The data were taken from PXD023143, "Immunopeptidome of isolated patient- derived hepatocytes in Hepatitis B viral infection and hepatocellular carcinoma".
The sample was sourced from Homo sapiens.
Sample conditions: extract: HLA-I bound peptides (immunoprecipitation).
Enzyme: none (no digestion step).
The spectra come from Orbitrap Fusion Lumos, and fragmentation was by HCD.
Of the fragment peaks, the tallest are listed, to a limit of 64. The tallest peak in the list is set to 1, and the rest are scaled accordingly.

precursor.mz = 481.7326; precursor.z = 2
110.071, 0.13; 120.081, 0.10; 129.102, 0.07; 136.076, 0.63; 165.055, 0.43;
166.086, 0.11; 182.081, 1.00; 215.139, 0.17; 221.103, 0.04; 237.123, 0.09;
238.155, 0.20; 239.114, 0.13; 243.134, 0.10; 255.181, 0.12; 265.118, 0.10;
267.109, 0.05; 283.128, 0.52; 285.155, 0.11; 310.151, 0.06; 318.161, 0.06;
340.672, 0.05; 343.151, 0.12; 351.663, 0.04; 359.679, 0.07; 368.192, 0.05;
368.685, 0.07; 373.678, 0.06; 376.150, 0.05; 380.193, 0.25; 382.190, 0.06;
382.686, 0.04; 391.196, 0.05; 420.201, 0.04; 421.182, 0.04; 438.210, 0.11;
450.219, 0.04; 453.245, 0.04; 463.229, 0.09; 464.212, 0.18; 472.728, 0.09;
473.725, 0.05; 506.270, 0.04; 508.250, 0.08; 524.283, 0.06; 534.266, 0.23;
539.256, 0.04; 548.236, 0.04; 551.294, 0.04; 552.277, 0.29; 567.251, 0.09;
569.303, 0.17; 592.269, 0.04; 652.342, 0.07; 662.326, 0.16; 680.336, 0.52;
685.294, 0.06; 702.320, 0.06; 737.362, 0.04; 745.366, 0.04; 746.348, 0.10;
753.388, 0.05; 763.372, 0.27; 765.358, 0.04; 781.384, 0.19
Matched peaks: 182.081 (y1), 136.076 (imm(Y)), 283.128 (y2), 680.336 (b6), 552.277 (b5), 763.372 (b7-H2O), 380.193 (b3), 534.266 (b5-H2O), 781.384 (b7), 464.212 (y4-H2O), 215.139 (a2), 662.326 (b6-H2O), 110.071 (imm(H)), 239.114 (int(HT)), 438.210 (int(HTAQ)), 265.118 (y2-H2O), 243.134 (b2), 472.728 (precursor-H2O^2), 463.229 (b4-H2O), 652.342 (a6), 702.320 (y6-H2O), 382.190 (b7-H2O^2), 524.283 (a5), 310.151 (int(HTA)), 391.196 (b7^2), 267.109 (int(EH)), 340.672 (b6^2), 753.388 (a7), 382.686 (b7-NH3^2), 221.103 (int(HT-H2O)), 351.663 (y6-H2O^2)
Match: LEHTAQTY
Assignment confidence: firm
Alternative assignments: n/a
PTMs: none
Formula: C42H63N11O15
Theoretical neutral mass: 961.4505 Da
Error: +0.1 ppm
Intensity explained: 68%
Bond coverage: 5 of 7
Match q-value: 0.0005
Taxon: Homo sapiens
Neutral mass: 961.451 Da
Stretches of unproven order: L1-E2, T4-A5